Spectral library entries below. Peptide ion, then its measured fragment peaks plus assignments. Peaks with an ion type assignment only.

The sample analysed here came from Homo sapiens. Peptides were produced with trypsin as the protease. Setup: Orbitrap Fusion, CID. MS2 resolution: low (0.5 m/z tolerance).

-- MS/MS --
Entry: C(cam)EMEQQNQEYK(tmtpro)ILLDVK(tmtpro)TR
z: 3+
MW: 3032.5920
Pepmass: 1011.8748
- 404.4=494 (y4 2+)
- 807.6=469 (y4)
- 872.1=374 (y16 3+)
- 915.9=999 (y17 3+)
- 922.6=392 (y5)
- 929.4=589 (y10 2+)
- 993.9=459 (y11 2+)
- 1035.7=297 (y6)
- 1148.8=415 (y7)
- 1149.8=260 (y7 isotope)
- 1179.0=519 (y14 2+)
- 1243.1=526 (y15 2+)
- 1261.9=296 (y8)
- 1307.6=352 (y16 2+)
Conf.: 99%